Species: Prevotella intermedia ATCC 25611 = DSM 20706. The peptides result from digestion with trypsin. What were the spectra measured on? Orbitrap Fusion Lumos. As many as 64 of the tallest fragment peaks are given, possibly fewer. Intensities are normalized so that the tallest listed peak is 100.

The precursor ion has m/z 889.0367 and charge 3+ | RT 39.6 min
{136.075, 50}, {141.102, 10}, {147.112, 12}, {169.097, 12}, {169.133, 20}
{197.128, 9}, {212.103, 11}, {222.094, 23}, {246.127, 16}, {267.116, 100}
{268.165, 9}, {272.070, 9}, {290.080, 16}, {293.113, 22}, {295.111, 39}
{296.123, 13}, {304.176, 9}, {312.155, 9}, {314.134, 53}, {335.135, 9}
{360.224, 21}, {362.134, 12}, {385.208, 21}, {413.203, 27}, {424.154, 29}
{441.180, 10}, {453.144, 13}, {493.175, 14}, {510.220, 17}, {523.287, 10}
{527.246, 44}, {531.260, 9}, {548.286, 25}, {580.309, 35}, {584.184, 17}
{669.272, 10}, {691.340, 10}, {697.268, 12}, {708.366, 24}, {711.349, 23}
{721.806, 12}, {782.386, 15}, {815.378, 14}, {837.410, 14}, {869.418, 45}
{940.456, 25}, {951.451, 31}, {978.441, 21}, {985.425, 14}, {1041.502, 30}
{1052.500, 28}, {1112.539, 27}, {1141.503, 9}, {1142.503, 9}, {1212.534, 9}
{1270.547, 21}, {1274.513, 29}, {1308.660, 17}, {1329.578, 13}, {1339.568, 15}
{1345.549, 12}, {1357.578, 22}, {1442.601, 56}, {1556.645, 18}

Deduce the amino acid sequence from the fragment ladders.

The precursor has m/z 889.0367 and charge 3+, which gives a neutral mass of 2664.088 Da.

The y-ion series, read from the C-terminus, with a start of 19.018 (water plus a proton):
y1 147.112: +128.094 = K
y3 360.224: +213.112 = a gap consistent with G + R, or N + V
y4 523.287: +163.063 = Y
y5 580.309: +57.022 = G
y6 708.366: +128.057 = Q
y7 837.410: +129.044 = E
y8 951.451: +114.041 = N
y9 1052.500: +101.049 = T
y10 1274.513: +222.013 = C(+119.00)
y11 1345.549: +71.036 = A
y12 1442.601: +97.052 = P
y13 1556.645: +114.044 = N
From the last y ion up to MH+: 1108.45 = an unassigned stretch

b series, N-terminal residue first, counted from a proton (1.007):
b2 295.111: +294.104 = a gap consistent with F + M(+15.99), or M + Y
b3 424.154: +129.043 = E
b4 584.184: +160.030 = C(+57.02)
b5 697.268: +113.084 = L/I

Between the cleavages of b 697.268 and y 1556.645, by the precursor mass: 412.19 = an unassigned stretch

So far the sequence reads [294.104]EC[+57.0215]L[412.19]NPAC[+119.0041]TNEQGY[213.112]K, with masses in place of the unread parts. Read L as L or I.

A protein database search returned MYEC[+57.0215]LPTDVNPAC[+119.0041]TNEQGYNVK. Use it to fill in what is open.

Gap 294.104 -> MY (294.104)
Gap 412.19 -> PTDV (412.196)
Gap 213.112 -> NV (213.111)
The whole peptide comes to 2664.096 Da, against 2664.088 measured.

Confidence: 90%
Ions assigned:
  147.112 y1+ +K
  360.224 y3+ +NV
  523.287 y4+ +Y
  580.309 y5+ +G
  708.366 y6+ +Q
  837.410 y7+ +E
  951.451 y8+ +N
  1052.500 y9+ +T
  1274.513 y10+ +C[+119.0041]
  1345.549 y11+ +A
  1442.601 y12+ +P
  721.806 y12++
  1556.645 y13+ +N
  295.111 b2+ +MY
  424.154 b3+ +E
  584.184 b4+ +C[+57.0215]
  697.268 b5+ +L
  691.340 y6-NH3+
  267.116 a2+
  669.272 a5+
  141.102 internal PA-CO
  169.097 internal PA
  212.103 internal NP
  272.070 internal EC[+57.0215]-H2O
  290.080 internal EC[+57.0215]
  293.113 internal YE
  296.123 internal PTD-H2O
  314.134 internal PTD
  335.135 internal GYN
  413.203 internal PTDV
  453.144 internal YEC[+57.0215]
  527.246 internal PTDVN
  136.075 immonium Y